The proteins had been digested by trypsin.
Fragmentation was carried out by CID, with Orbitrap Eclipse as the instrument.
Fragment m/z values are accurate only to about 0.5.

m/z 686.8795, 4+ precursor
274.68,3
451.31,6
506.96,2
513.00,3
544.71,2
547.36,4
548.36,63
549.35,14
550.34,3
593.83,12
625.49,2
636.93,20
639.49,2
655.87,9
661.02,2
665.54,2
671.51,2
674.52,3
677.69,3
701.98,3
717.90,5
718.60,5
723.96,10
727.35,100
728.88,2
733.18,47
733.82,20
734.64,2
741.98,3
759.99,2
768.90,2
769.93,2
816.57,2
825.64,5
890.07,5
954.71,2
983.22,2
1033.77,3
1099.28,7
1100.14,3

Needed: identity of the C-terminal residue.
Lysine (K)

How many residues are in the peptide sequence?
The peptide is 16 residues long.

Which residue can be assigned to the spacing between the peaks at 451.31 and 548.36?
With a residue mass of 97.05, proline (P) matches the gap of 97.05.

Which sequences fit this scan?
1. (tmtpro)-K(tmtpro)LMHMADTIEEGTMPK(tmtpro) (high, 99%)

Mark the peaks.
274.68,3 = y2 2+
451.31,6 = y1
506.96,2 = ?
513.00,3 = ?
544.71,2 = ?
547.36,4 = ?
548.36,63 = y2
549.35,14 = y2 isotope
550.34,3 = ?
593.83,12 = b10 3+
625.49,2 = ?
636.93,20 = b11 3+
639.49,2 = ?
655.87,9 = ?
661.02,2 = ?
665.54,2 = ?
671.51,2 = ?
674.52,3 = ?
677.69,3 = ?
701.98,3 = ?
717.90,5 = ?
718.60,5 = b7 2+
723.96,10 = ?
727.35,100 = ?
728.88,2 = ?
733.18,47 = b14 3+
733.82,20 = ?
734.64,2 = ?
741.98,3 = ?
759.99,2 = ?
768.90,2 = b8 2+
769.93,2 = ?
816.57,2 = b9-H2O 2+
825.64,5 = b9 2+
890.07,5 = b10 2+
954.71,2 = b11 2+
983.22,2 = ?
1033.77,3 = b13 2+
1099.28,7 = b14 2+
1100.14,3 = ?

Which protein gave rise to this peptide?
Guanine nucleotide-binding protein G(t) subunit alpha-1 (GNAT1, P11488), residues 102 to 117.

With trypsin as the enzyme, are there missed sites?
No cut occurred after K1, so the count is 1.